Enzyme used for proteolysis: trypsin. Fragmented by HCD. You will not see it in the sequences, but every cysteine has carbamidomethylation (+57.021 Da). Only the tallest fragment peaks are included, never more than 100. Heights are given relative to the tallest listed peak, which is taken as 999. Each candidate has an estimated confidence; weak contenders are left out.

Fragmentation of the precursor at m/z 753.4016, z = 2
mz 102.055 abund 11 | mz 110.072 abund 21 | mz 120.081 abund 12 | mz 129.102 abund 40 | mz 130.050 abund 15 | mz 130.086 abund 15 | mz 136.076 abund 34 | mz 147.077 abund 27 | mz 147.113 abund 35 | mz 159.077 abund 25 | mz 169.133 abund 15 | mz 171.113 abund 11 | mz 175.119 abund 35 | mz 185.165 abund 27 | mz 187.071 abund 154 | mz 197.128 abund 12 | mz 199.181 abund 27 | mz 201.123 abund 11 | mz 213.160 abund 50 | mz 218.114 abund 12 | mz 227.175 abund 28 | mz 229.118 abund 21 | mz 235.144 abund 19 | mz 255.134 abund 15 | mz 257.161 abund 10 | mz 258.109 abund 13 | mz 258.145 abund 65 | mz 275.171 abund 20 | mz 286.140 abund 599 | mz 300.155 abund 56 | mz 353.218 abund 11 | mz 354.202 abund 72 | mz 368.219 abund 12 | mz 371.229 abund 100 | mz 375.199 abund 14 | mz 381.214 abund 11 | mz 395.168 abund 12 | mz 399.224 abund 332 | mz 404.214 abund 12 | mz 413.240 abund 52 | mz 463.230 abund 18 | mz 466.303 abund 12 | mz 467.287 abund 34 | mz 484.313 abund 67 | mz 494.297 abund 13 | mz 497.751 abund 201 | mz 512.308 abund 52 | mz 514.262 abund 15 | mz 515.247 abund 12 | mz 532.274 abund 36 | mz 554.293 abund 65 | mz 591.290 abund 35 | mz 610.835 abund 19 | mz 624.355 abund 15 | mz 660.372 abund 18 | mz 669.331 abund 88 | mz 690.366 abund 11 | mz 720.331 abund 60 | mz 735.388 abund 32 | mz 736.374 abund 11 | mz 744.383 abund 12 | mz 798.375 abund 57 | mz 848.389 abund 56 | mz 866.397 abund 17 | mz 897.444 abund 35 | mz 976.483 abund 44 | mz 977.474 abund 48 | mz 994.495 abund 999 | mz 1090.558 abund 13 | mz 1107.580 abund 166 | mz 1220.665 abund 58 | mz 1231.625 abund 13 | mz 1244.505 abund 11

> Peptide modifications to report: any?
Yes. The peptide carries the following: deamidation on Q11.

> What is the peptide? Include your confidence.
  GEVLLPVEHQQ[Deamidated]QK (98%)

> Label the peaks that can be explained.
102.055 → immonium E
110.072 → immonium H
129.102 → y1-H2O
130.086 → y1-NH3
147.113 → y1
159.077 → a2
169.133 → internal PV-CO
185.165 → internal VL-CO
187.071 → b2
197.128 → internal PV
199.181 → internal LL-CO
201.123 → internal EV-CO
213.160 → internal VL
227.175 → internal LL
229.118 → internal EV
257.161 → y2-H2O
258.109 → internal QQ[Deamidated]
258.145 → a3
275.171 → y2
286.140 → b3
371.229 → a4
381.214 → b4-H2O
395.168 → internal EHQ
399.224 → b4
404.214 → y3
463.230 → internal PVEH
484.313 → a5
494.297 → b5-H2O
497.751 → y8^2+
512.308 → b5
514.262 → y4-H2O
515.247 → y4-NH3
532.274 → y4
554.293 → y9^2+
591.290 → internal PVEHQ
610.835 → y10^2+
660.372 → y11^2+
669.331 → y5
720.331 → internal PVEHQQ[Deamidated]
798.375 → y6
897.444 → y7
976.483 → y8-H2O
977.474 → y8-NH3
994.495 → y8
1090.558 → y9-NH3
1107.580 → y9
1220.665 → y10
1231.625 → b11

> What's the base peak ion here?
The signal at m/z 994.495 corresponds to y8, namely the last 8 residues (PVEHQQQK), charge 1+.